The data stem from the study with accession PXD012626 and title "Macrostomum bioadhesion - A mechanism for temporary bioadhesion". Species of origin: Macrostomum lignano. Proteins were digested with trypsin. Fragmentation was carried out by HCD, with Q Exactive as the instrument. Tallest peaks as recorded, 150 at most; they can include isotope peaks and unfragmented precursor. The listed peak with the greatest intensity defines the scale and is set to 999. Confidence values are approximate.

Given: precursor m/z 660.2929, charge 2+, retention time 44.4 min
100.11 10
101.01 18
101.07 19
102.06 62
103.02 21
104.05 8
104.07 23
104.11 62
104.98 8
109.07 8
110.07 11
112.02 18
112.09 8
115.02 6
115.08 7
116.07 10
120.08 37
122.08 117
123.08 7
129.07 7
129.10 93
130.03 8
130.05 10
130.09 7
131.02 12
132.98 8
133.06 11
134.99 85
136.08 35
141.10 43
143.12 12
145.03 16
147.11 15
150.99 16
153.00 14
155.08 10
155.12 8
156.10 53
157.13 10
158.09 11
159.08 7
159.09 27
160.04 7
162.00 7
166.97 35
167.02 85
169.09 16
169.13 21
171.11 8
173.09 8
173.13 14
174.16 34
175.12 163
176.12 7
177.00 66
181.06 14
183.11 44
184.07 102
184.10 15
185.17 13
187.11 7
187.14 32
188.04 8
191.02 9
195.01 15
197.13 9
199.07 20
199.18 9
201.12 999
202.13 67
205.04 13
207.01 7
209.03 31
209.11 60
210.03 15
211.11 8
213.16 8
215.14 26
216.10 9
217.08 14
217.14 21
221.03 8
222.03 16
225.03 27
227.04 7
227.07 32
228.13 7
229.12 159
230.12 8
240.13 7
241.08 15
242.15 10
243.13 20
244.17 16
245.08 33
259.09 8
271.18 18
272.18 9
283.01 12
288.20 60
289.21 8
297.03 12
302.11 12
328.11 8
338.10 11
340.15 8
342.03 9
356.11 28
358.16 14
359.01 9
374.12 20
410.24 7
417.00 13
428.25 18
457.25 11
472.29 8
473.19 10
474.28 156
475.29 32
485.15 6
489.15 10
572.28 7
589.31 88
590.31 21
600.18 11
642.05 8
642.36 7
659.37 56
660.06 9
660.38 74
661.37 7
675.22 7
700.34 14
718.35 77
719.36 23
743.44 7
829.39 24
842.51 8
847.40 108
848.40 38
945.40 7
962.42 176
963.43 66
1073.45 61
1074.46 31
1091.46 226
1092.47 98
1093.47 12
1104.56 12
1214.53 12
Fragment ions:
175.12	y1 +R
288.20	y2 +I
474.28	y3 +W
589.31	y4 +D
718.35	y5 +E
847.40	y6 +E
962.42	y7 +D
1091.46	y8 +E
229.12	b2 +DI
358.16	b3 +E
473.19	b4 +D
158.09	y1-17
271.18	y2-17
457.25	y3-17
572.28	y4-17
700.34	y5-18
829.39	y6-18
945.40	y7-17
1073.45	y8-18
211.11	b2-18
340.15	b3-18
201.12	a2
215.14	internal-IE-28
217.08	internal-ED-28
227.07	internal-ED-18
241.08	internal-EE-18
243.13	internal-IE
245.08	internal-ED
259.09	internal-EE
302.11	internal-DW
356.11	internal-EDE-18
374.12	internal-EDE
489.15	internal-DEED
102.06	imm. E
112.09	imm. R-17
159.09	imm. W
176.12	y1 iso1
202.13	a2 iso1
230.12	b2 iso1
289.21	y2 iso1
475.29	y3 iso1
590.31	y4 iso1
719.36	y5 iso1
848.40	y6 iso1
963.43	y7 iso1
1074.46	y8-18 iso1
1092.47	y8 iso1
1093.47	y8 iso2
Peptide candidates: {"DIEDEEDWIR": 0.99}
Mods: none; Calculated mass: 1318.5677 Da; Precursor error: +2.7 ppm; Share of listed intensity explained: 60%; Cleavages seen: 8 of 9; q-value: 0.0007; Observed mass: 1318.571 Da; Order not fixed by the main ion series: D1-I2